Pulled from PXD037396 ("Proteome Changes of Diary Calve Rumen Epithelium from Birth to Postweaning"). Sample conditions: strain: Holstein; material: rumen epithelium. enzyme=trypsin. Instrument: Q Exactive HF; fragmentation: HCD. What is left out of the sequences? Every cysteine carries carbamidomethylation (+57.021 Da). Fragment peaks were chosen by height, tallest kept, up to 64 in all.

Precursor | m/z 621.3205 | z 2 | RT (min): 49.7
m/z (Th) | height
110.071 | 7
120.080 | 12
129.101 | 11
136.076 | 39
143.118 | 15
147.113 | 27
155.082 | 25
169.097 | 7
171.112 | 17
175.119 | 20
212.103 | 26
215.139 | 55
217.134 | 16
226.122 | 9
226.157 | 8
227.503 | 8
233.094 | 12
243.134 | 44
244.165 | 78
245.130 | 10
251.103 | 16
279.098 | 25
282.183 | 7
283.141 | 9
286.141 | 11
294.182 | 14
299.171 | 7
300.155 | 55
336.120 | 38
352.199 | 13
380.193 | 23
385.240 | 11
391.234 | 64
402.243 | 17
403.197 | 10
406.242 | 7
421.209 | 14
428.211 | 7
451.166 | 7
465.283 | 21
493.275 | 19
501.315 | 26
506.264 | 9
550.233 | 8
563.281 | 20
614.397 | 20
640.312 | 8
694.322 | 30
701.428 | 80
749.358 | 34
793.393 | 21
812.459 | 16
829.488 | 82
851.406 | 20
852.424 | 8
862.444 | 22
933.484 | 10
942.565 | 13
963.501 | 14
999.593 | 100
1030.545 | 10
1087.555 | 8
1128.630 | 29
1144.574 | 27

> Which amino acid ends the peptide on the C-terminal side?
Residue: lysine (K).

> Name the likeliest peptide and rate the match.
{"PGGPALWGDPFK": "almost certain, 99%"}

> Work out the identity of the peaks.
- imm. F, 120.080
- y1-H2O, 129.101
- y1, 147.113
- b2, 155.082
- b3, 212.103
- int(PAL), 282.183
- int(GGPA), 283.141
- y2, 294.182
- a5, 352.199
- b5, 380.193
- y3, 391.234
- a6, 465.283
- b6, 493.275
- y4, 506.264
- y5, 563.281
- int(PALWGD), 640.312
- y6, 749.358
- b9, 851.406
- y7, 862.444
- y8, 933.484
- y9, 1030.545
- y10, 1087.555
- y11, 1144.574